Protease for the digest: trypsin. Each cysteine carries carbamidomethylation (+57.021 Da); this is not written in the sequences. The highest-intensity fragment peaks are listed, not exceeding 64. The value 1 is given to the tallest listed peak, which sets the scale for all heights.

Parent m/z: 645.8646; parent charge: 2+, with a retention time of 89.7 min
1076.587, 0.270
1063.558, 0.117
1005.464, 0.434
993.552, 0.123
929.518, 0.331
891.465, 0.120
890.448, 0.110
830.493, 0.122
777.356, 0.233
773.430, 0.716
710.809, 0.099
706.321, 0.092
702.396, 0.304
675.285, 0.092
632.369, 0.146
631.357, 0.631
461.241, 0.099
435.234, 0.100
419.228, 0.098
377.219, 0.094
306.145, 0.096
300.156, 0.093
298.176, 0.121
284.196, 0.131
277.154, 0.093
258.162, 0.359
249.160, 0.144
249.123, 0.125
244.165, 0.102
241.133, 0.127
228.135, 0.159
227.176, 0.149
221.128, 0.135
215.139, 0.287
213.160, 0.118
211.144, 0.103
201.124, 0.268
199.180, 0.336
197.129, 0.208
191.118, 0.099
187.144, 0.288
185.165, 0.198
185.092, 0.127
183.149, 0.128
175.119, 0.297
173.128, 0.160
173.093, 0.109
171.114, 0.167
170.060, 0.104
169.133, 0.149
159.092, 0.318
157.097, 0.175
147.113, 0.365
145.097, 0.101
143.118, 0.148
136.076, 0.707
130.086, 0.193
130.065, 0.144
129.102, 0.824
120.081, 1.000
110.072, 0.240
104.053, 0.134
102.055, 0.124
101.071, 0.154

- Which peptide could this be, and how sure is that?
  ITFGVAAPVPYR (confident)

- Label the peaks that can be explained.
  120.08 imm F, 136.08 imm Y, 175.12 y1, 187.14 a2, 197.13 b2-H2O, 215.14 b2, 228.14 int(GVA), 306.15 int(TFG), 419.23 b4, 435.23 y3, 631.36 y5, 702.40 y6, 773.43 y7, 929.52 y9, 1076.59 y10